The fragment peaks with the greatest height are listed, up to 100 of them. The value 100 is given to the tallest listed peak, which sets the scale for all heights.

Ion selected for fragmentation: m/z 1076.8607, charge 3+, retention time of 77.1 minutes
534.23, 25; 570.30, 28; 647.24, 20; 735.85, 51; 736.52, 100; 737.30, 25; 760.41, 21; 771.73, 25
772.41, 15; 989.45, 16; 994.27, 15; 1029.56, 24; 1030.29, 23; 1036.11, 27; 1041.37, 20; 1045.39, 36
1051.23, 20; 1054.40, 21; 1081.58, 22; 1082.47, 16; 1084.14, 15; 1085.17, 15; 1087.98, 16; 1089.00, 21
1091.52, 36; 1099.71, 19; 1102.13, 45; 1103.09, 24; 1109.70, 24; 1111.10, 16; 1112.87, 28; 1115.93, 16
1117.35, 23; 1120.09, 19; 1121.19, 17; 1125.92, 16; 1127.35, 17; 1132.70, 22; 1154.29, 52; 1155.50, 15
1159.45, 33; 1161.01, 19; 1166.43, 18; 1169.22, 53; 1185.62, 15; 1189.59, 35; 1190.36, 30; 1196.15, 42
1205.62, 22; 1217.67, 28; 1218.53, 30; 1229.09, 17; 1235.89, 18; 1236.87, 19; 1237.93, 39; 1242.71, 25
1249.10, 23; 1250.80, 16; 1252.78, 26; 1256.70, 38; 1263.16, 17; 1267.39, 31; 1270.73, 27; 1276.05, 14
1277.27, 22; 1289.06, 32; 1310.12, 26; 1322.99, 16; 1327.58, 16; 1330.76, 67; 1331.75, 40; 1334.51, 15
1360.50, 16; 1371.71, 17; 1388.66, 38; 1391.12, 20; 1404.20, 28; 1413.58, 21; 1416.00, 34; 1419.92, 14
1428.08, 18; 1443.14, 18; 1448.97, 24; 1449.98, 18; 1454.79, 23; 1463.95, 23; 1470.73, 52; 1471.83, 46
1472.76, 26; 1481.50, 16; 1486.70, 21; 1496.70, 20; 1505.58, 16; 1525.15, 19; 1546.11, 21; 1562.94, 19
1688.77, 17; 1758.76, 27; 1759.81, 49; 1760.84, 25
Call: DLQNVSTGDVNVEMNAAPGVDLTQLLNNMR (confidence 90%)
Mods: none
Chemical formula: C133H222N40O49S2
Cleavages seen: 10 of 29
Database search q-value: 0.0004
Source protein: Keratin, type I cytoskeletal 10 (Krt10, P02535)
Taxon: Mus musculus
Stretches of unproven order: D1-V5, S6-V10, N11-V12, M14-A17, P18-V20, D21-L22, T23-Q24, N27-R30
Peak assignments: 1470.73 y13, 735.85 y13^2, 1471.83 y13+i, 570.30 b5, 1217.67 y10, 1758.76 b17, 534.23 y4, 1242.71 b12, 1029.56 b10, 760.41 y6, 647.24 y5, 1371.71 b13, 989.45 y8, 994.27 y18^2

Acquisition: In terms of species, the sample is from Mus musculus. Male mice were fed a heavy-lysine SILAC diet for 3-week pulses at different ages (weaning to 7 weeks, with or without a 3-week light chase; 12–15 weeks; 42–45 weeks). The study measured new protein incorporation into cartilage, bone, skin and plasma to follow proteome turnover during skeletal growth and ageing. Recorded for this sample: treatment: pulsed SILAC heavy lysine diet. Proteins were cut into peptides with trypsin. Fragmentation type: CID. The fragment scans are low resolution (about ±0.5 m/z).